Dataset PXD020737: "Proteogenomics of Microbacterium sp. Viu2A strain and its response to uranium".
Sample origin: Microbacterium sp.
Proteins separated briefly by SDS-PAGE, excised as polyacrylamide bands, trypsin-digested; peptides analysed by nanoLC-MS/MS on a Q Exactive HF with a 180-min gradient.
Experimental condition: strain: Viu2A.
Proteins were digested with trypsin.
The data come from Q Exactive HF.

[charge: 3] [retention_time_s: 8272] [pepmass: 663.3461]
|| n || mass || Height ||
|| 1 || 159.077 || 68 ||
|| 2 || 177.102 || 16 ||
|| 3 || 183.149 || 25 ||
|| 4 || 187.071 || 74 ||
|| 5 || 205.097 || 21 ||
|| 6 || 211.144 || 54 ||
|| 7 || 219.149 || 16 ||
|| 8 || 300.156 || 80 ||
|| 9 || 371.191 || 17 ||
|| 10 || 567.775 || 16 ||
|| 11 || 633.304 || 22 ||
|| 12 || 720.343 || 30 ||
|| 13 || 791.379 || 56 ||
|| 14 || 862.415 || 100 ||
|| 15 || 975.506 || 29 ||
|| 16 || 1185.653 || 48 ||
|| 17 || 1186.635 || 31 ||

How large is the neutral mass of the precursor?
1987.016 Da; that is (m/z − 1.00728) times 3.

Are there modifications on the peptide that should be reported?
Nope.

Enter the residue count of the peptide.
Peptide length = 19 residues.

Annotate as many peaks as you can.
- 633.304: y5
- 720.343: y6 +S
- 791.379: y7 +A
- 862.415: y8 +A
- 975.506: y9 +I
- 1185.653: y11 +PL
- 187.071: b2 +DA
- 300.156: b3 +L
- 371.191: b4 +A
- 159.077: a2
- 177.102: int(GF-CO)
- 183.149: int(PL-CO)
- 205.097: int(GF)
- 211.144: int(PL)

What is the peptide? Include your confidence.
DALAGFVEPLIAASEEEVK
How sure: 99%

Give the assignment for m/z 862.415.
The signal at m/z 862.415 corresponds to y8, namely the last 8 residues (AASEEEVK), charge 1+.

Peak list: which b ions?
b2, b3 and b4.